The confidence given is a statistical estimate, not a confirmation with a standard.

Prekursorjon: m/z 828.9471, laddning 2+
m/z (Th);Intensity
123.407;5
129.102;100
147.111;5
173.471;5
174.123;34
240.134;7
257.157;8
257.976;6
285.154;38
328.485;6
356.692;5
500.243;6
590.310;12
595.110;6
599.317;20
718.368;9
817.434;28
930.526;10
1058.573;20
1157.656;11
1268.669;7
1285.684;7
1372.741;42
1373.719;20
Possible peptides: {"GVQSQVQLVQSGAEVK": "99%"}
Mods: none; Calculated monoisotopic mass: 1655.8842 Da; Precursor mass error: -2.8 ppm; Intensity explained: 77%; Neutral mass: 1655.880 Da; Order not fixed by the main ion series: G1-Q3, S11-V15
Peak assignments:
a2	129.102
y1	147.111
a3	257.157
b3	285.154
b5	500.243
y6	590.310
b6	599.317
y7	718.368
y8	817.434
y9	930.526
y10	1058.573
y11	1157.656
y12-NH3	1268.669
y12	1285.684
y13	1372.741

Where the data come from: The sample material stems from Homo sapiens. For these spectra the fragmentation method was HCD.